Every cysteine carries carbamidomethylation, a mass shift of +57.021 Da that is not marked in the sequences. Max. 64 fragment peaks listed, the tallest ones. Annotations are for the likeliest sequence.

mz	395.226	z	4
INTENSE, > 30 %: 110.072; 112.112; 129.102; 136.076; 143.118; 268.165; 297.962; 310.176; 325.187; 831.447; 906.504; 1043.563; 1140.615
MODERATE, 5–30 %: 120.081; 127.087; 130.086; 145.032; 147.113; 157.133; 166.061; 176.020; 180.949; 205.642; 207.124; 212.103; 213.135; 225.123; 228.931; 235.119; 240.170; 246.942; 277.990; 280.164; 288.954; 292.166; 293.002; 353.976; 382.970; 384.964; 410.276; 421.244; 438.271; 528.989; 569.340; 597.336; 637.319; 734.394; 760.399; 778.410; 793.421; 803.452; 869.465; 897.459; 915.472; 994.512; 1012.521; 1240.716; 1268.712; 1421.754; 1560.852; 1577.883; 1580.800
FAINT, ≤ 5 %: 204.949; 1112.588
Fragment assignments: [(147.113, "y1+"), (310.176, "y2+"), (637.319, "y5+"), (793.421, "y6+"), (906.504, "y7+"), (1043.563, "y8+"), (1140.615, "y9+"), (268.165, "b2+"), (325.187, "b3+"), (438.271, "b4+"), (1268.712, "b11+"), (129.102, "y1-H2O+"), (130.086, "y1-NH3+"), (292.166, "y2-H2O+"), (1421.754, "y12-NH3+"), (421.244, "b4-NH3+"), (112.112, "a1+"), (240.170, "a2+"), (410.276, "a4+"), (1240.716, "a11+"), (1577.883, "p+"), (207.124, "internal PH-CO"), (235.119, "internal PH"), (110.072, "immonium H"), (136.076, "immonium Y")]
Peptide call: [+26.0157]-IQGIPHLRPTEYK (prob. 85%)
Modifications: an acetaldehyde adduct on the N-terminus
Calculated monoisotopic mass: 1576.8726 Da
Intensity explained: 61%
Cleavages seen: 9 of 12
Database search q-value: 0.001
Neutral mass: 1576.875 Da
Order taken from the database: I1-Q2, P9-E11

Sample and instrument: Sample species: Nicotiana benthamiana. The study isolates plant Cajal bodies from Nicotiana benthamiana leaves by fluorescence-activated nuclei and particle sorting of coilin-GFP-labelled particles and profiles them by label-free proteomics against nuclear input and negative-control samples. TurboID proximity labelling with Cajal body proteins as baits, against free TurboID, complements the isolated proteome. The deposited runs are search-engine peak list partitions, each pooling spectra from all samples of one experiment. The protease here was trypsin. Fragment peaks have been charge-reduced to 1+ wherever their charge could be determined.